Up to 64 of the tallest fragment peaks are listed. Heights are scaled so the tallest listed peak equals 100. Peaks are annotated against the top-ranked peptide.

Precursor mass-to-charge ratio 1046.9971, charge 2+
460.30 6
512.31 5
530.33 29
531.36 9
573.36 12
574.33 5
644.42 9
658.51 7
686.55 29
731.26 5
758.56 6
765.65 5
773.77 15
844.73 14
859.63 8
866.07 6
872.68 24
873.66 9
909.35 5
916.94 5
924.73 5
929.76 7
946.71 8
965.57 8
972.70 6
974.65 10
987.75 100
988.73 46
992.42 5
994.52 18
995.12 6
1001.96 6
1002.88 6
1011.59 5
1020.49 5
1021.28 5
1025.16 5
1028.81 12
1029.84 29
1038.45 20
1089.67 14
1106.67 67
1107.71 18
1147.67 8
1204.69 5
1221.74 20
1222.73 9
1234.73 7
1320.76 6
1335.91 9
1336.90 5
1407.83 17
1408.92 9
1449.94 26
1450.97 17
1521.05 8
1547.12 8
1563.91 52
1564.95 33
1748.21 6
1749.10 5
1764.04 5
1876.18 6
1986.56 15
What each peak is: 530.33 y5 | 644.42 y6 | 758.56 y7 | 859.63 y8 | 946.71 y9 | 1106.67 y10 | 1221.74 y11 | 1320.76 y12 | 1407.83 y13 | 1521.05 y14 | 460.30 b3 | 573.36 b4 | 686.55 b5 | 872.68 b7 | 987.75 b8 | 1147.67 b9 | 1234.73 b10 | 1335.91 b11 | 1449.94 b12 | 1563.91 b13 | 1876.18 b16 | 1089.67 y10-NH3 | 1204.69 y11-NH3 | 658.51 a5 | 844.73 a7 | 773.77 b6 or b13-H2O 2+ | 1038.45 prec-H2O 2+ | 531.36 y5 iso1 | 574.33 b4 iso1 | 873.66 b7 iso1 | 988.73 b8 iso1 | 1107.71 y10 iso1 | 1222.73 y11 iso1 | 1336.90 b11 iso1 | 1408.92 y13 iso1 | 1450.97 b12 iso1 | 1564.95 b13 iso1
Peptide: C[+57.0215]RE[+14.0157]ILSVDC[+57.0215]STNNPSQAK
Confidence: 50%
Not ruled out: C[+57.0215]R[+14.0157]EILSVDC[+57.0215]STNNPSQAK, 40%
Species: Homo sapiens

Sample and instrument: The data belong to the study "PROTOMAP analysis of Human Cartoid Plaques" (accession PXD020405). Source species: Homo sapiens. Conditions of this sample: material: carotid atherosclerotic plaque tissue; clinical group: carotid atherosclerosis; method: SDS-PAGE in-gel tryptic digest, label-free LC-MS/MS; fraction: gel band 14. The digestion used trypsin. Precursor fragmentation: CID. Low-resolution MS/MS; allow 0.5 m/z on fragment masses.